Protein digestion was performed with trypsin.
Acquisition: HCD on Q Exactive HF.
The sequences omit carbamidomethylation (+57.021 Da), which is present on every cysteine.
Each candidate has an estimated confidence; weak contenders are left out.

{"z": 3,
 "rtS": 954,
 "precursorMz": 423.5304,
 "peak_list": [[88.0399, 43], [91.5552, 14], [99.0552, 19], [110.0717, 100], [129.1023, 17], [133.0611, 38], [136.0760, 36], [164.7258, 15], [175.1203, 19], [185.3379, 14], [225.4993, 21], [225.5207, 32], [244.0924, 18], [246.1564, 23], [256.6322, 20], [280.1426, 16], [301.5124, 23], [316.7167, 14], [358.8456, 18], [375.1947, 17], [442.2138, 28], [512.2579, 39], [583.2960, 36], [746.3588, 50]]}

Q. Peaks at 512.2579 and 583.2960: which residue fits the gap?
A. Measured gap 71.0381 versus residue mass 71.0371: a match to alanine (A).

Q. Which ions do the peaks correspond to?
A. 88.04 = a1, 110.07 = imm. H, 136.08 = imm. Y, 175.12 = y1, 244.09 = b2, 246.16 = y2, 256.63 = y4^2, 280.14 = internal-AAH, 375.19 = y3, 442.21 = y7^2, 512.26 = y4, 583.30 = y5, 746.36 = y6

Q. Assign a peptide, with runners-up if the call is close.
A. DQAAHYAHEAR, 0.99

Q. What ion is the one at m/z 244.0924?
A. The signal at m/z 244.0924 is annotated b2: the first 2 residues (DQ), charge 1+.

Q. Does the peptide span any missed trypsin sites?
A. Zero.